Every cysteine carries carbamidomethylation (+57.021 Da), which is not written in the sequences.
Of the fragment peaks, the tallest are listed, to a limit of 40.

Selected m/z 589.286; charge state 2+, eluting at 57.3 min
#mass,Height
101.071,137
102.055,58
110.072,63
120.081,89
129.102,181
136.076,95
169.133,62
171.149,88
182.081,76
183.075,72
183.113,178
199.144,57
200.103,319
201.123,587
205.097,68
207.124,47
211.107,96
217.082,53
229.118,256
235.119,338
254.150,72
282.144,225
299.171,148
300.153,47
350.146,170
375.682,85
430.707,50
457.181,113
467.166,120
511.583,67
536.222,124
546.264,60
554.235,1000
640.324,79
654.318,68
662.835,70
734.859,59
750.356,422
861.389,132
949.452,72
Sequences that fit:
* EVAQPVPHDW | very strong
Modifications: none
Calculated monoisotopic mass: 1176.5564 Da
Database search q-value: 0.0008
Protein: Thioredoxin reductase 2, mitochondrial (TXNRD2, Q9NNW7)
Location: 116-125
Order not shown by the fragments: E1-V2, P5-V6, H8-D9
Annotated peaks:
y1: 205.097
y3: 457.181
y4: 554.235
y6: 750.356
y6^2: 375.682
y8: 949.452
b2: 229.118
b3: 300.153
y4-18: 536.222
y7-17: 861.389
y7-18^2: 430.707
b2-18: 211.107
b3-18: 282.144
a1: 102.055
a2: 201.123
int AQ: 200.103
int PH-28: 207.124
int PH: 235.119
int VAQ: 299.171
int PHD: 350.146
int PVPHD: 546.264
Imm-Q: 101.071
Imm-H: 110.072

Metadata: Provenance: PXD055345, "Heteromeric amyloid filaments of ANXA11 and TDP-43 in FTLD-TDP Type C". Sampled organism(s): Homo sapiens. Experimental condition: material: prefrontal cortex, sarkosyl-insoluble filament extract; clinical group: FTLD-TDP type C; extract: sarkosyl-insoluble, chymotrypsin digest; fraction: 1. Digestion of the proteins employed chymotrypsin. The instrument in this experiment was Q Exactive Plus; ions were fragmented by HCD.